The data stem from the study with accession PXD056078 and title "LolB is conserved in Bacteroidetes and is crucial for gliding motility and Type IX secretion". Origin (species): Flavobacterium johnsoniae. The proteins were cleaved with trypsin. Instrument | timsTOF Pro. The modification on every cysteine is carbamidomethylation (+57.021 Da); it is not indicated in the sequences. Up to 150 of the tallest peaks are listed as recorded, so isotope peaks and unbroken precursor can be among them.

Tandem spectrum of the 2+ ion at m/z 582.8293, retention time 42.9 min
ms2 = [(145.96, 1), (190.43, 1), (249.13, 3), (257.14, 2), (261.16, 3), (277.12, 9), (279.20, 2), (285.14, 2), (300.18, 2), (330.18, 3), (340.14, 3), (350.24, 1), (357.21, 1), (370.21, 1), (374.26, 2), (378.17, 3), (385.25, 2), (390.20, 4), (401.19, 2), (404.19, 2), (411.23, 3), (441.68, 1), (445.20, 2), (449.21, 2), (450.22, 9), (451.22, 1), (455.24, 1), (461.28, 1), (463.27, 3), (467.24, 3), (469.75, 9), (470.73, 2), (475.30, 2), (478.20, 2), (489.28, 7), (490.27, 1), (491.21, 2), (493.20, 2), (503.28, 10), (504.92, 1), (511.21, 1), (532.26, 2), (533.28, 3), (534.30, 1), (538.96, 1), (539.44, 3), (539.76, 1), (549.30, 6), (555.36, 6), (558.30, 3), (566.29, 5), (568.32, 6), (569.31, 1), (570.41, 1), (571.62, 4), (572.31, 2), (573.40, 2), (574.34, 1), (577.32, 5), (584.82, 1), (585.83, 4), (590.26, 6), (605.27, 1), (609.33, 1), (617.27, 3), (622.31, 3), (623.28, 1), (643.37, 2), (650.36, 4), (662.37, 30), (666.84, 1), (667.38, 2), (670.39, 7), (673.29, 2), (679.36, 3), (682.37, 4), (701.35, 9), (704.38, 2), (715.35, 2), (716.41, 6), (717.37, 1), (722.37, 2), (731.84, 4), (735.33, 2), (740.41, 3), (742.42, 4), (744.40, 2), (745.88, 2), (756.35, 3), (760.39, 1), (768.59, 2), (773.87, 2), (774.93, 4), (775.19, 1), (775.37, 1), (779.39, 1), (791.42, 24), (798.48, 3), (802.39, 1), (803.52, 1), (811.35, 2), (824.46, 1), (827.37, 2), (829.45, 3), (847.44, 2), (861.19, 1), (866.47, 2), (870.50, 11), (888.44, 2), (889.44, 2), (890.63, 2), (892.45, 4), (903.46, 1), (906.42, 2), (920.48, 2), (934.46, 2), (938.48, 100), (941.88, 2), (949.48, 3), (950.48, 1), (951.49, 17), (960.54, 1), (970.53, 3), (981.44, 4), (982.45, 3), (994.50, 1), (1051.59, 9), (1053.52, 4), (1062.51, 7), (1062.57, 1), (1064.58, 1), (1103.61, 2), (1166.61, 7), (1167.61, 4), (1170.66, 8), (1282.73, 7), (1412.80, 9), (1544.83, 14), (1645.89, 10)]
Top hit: LIFEIVSTDK
ID confidence: 99%
PTMs: none
Formula: C54H89N11O17
Calculated mass: 1163.6438 Da
Error: +0.2 ppm
Explained intensity: 34%
Bonds covered: 5 of 9
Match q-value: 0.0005
Neutral mass: 1163.644 Da
Residues the ladder does not order: S7-K10
Labelled peaks: 390.20 (internal-IFE) | 450.22 (y(4)) | 451.22 (y(4) 13C) | 469.75 (y(8)²⁺) | 503.28 (b(4)) | 532.26 (y(5)-NH3) | 549.30 (y(5)) | 662.37 (y(6)) | 791.42 (y(7)) | 920.48 (y(8)-H2O) | 938.48 (y(8))